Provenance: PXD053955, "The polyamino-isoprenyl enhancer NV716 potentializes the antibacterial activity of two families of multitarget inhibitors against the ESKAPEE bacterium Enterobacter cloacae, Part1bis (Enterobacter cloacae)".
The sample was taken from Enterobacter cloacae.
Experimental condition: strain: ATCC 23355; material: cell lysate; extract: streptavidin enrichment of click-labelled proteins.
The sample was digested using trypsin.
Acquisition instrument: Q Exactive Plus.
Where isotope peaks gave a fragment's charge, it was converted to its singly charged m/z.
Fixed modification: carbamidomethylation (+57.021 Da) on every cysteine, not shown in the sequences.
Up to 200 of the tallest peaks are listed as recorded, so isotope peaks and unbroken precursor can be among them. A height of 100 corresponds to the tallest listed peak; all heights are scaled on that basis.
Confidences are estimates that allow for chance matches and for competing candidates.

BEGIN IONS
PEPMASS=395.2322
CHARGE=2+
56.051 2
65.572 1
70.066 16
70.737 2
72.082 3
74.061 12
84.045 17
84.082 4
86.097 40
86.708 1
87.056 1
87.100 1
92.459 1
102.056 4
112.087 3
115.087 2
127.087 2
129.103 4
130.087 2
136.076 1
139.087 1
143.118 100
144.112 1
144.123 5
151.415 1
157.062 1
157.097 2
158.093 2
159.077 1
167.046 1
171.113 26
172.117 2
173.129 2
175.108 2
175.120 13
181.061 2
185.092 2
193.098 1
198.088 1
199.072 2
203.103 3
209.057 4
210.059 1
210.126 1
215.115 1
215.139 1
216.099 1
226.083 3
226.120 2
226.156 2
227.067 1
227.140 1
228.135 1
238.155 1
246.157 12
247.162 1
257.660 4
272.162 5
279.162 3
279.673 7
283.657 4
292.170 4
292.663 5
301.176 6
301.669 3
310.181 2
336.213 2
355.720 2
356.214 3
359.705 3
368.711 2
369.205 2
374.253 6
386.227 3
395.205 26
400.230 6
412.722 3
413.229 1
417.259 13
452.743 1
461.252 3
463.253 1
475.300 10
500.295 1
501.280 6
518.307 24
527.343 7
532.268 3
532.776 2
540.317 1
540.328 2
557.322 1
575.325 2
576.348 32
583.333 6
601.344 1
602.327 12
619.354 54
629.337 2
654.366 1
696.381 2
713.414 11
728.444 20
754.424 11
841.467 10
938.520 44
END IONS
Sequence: GLTTK[Carbamyl]AR - 90%
Formula: C32H60N12O11
Explained intensity: 51%
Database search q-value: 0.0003
Measured neutral mass: 788.450 Da
Order not fixed by the main ion series: G1-L2
Peak annotations: 74.061 = immonium T | 86.097 = immonium L/I | 87.100 = immonium L/I iso1 | 112.087 = immonium R-NH3 | 143.118 = a2 | 144.123 = a2 iso1 | 158.093 = y1-NH3 | 171.113 = b2 | 172.117 = b2 iso1 | 175.108 = internal-TT-CO | 175.120 = y1 | 185.092 = internal-TT-H2O | 203.103 = internal-TT | 215.139 = internal-LT | 246.157 = y2 | 247.162 = y2 iso1 | 272.162 = b3 | 301.176 = y5-H2O^2 | 301.669 = y5-NH3^2 | 310.181 = y5^2 | 386.227 = prec-H2O^2 | 400.230 = y3-NH3 | 417.259 = y3 | 500.295 = y4-H2O | 501.280 = y4-NH3 | 518.307 = y4 | 601.344 = y5-H2O | 602.327 = y5-NH3 | 619.354 = y5